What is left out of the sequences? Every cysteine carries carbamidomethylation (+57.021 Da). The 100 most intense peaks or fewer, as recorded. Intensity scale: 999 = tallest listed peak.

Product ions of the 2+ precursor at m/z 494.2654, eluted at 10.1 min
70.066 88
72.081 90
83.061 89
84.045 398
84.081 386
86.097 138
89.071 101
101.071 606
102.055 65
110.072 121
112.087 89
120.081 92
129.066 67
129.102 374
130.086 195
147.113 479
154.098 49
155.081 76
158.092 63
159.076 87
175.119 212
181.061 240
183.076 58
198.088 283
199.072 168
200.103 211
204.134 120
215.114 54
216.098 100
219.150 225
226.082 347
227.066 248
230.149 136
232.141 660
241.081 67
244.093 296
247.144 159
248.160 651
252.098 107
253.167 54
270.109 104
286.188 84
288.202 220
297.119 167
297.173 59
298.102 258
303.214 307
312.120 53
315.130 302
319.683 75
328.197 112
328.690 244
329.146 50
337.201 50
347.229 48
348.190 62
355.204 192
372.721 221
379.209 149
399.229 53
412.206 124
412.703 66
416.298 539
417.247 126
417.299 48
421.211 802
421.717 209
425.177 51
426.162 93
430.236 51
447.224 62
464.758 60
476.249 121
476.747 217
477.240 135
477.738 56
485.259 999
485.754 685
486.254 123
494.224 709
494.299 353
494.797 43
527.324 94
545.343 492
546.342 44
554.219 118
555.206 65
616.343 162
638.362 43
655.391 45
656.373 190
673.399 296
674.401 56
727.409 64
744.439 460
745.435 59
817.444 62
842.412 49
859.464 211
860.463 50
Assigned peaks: 147.113 = y1 +K | 303.214 = y2 +R | 416.298 = y3 +I | 545.343 = y4 +E | 673.399 = y5 +Q | 337.201 = y5++ | 744.439 = y6 +A | 372.721 = y6++ | 859.464 = y7 +D | 430.236 = y7++ | 244.093 = b2 +QD | 315.130 = b3 +A | 421.211 = b7++ | 129.102 = y1-H2O | 130.086 = y1-NH3 | 286.188 = y2-NH3 | 655.391 = y5-H2O | 656.373 = y5-NH3 | 328.197 = y5-H2O++ | 328.690 = y5-NH3++ | 727.409 = y6-NH3 | 226.082 = b2-H2O | 227.066 = b2-NH3 | 297.119 = b3-H2O | 298.102 = b3-NH3 | 425.177 = b4-H2O | 426.162 = b4-NH3 | 554.219 = b5-H2O | 555.206 = b5-NH3 | 412.206 = b7-H2O++ | 101.071 = a1 | 216.098 = a2 | 485.259 = precursor-H2O++ | 485.754 = precursor-NH3++ | 200.103 = AQ internal | 329.146 = AQE internal | 84.045 = immonium E-H2O | 84.081 = immonium K-NH3 | 86.097 = immonium L/I | 102.055 = immonium E | 112.087 = immonium R-NH3 | 417.299 = y3 13C | 421.717 = b7++ 13C | 486.254 = precursor-NH3++ 13C | 546.342 = y4 13C | 674.401 = y5 13C | 860.463 = y7 13C
Top hit: QDAQEIRK (99%)
Chemical formula: C40H70N14O15
Calculated mass: 986.5145 Da
Mass error: +1.8 ppm
Intensity explained: 60%
Bonds covered: 7 of 7
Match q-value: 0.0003
Taxon: Caenorhabditis elegans
Measured neutral mass: 986.516 Da
Residues whose order the peaks leave open: none

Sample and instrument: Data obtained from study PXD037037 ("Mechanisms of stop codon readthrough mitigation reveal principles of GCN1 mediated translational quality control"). The study's record names Caenorhabditis elegans and Homo sapiens. Proteins were digested with trypsin. The measurements used Q Exactive HF as the mass spectrometer and HCD for fragmentation.